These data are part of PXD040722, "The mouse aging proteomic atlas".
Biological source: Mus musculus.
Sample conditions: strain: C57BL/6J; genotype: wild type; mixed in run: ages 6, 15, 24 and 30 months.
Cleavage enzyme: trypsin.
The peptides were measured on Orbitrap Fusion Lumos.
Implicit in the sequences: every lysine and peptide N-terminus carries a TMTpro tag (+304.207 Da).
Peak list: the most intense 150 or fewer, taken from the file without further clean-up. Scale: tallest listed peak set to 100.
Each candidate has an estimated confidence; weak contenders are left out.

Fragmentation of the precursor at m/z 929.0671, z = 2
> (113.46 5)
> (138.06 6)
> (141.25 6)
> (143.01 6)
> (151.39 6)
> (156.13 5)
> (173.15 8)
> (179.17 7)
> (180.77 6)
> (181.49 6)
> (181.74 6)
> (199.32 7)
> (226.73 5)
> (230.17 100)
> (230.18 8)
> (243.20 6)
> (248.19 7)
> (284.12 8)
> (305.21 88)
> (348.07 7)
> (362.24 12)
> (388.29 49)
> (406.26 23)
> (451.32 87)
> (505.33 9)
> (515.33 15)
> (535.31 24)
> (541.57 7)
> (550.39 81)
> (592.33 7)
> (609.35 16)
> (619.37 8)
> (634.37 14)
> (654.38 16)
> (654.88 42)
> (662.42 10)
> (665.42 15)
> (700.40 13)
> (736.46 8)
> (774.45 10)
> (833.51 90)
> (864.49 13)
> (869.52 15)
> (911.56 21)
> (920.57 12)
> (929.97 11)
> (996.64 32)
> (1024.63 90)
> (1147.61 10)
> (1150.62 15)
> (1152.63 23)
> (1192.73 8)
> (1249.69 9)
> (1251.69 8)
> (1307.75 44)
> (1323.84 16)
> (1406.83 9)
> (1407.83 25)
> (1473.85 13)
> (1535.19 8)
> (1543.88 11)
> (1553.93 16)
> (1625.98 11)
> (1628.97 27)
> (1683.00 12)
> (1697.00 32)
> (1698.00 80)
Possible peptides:
1. TEGKPADVK | 0.99
Theoretical neutral mass: 1856.1189 Da; Precursor mass error: +0.4 ppm; Intensity explained: 44%; Backbone bonds with an ion: 8 of 8; Protein match: Microtubule-associated protein 4 (Map4, P27546); Observed mass: 1856.120 Da; Stretches of unproven order: none
Fragment ions: internal-PAD at 284.12; whole tag at 305.21; b1 at 406.26; y1 at 451.32; b2 at 535.31; y2 at 550.39; b3 at 592.33; b7++ at 654.38; y3 at 665.42; y4 at 736.46; y5 at 833.51; a4 at 996.64; b4 at 1024.63; b6 at 1192.73; b7 at 1307.75; b8 at 1406.83